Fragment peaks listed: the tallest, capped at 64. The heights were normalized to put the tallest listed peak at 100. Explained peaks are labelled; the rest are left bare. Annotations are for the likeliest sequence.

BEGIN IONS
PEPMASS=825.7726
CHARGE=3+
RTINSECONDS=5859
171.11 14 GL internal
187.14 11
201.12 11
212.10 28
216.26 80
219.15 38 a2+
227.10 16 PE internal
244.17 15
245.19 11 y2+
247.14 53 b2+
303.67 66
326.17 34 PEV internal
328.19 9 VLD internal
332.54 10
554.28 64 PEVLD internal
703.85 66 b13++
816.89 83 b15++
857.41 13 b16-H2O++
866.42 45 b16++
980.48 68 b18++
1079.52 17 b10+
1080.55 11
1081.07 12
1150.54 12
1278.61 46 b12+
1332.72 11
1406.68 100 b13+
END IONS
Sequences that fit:
* VFVGSE[+14.0157]HTHAAQQPEVLDITGLI, speculative
Neutral mass: 2474.296 Da

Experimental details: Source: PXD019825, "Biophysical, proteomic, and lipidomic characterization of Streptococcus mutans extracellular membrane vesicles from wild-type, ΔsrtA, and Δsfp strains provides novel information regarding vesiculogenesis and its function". The sample was prepared from Streptococcus mutans serotype C. Proteins were digested with trypsin. The peptides were measured on Q Exactive HF.